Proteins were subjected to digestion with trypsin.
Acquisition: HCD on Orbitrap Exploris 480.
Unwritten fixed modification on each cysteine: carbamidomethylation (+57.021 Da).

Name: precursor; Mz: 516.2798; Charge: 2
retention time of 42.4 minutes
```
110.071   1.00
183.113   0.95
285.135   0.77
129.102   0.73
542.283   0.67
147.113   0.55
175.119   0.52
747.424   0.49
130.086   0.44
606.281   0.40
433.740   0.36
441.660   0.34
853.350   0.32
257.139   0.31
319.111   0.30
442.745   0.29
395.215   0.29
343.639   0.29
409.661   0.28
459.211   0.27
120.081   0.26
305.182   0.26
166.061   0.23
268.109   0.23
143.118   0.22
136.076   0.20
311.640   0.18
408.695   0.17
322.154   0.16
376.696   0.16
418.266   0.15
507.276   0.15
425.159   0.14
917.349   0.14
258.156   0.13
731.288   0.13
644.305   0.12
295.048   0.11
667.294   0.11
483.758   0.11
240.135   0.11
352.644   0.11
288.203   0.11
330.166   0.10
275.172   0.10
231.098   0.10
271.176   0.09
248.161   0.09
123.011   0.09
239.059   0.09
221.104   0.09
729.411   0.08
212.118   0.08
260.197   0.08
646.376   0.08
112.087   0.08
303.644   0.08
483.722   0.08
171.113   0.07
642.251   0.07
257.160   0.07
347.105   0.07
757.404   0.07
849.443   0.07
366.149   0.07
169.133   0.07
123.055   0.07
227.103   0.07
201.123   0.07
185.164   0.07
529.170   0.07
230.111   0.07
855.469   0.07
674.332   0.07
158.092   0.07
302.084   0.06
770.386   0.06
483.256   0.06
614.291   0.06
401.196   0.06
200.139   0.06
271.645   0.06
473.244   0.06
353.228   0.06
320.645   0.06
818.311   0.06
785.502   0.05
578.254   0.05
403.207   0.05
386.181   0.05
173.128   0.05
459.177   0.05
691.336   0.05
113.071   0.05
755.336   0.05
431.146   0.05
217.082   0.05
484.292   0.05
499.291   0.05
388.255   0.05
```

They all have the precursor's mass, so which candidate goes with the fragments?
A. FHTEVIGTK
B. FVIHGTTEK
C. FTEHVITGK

The answer is FHTEVIGTK, option A. Per candidate, the matched b and y ions number 10 for A, 2 for B and 5 for C.

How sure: firm
Matched peaks: 147.113 is y1 +K, 248.161 is y2 +T, 305.182 is y3 +G, 418.266 is y4 +I, 646.376 is y6 +EV, 747.424 is y7 +T, 442.745 is y8(2+) +H, 285.135 is b2 +FH, 386.181 is b3 +T, 614.291 is b5 +EV, 129.102 is y1-18, 130.086 is y1-17, 201.123 is y4-17(2+), 729.411 is y7-18, 433.740 is y8-18(2+), 257.139 is a2, 507.276 is p-18(2+), 330.166 is int. TEV, 110.071 is H immonium, 120.081 is F immonium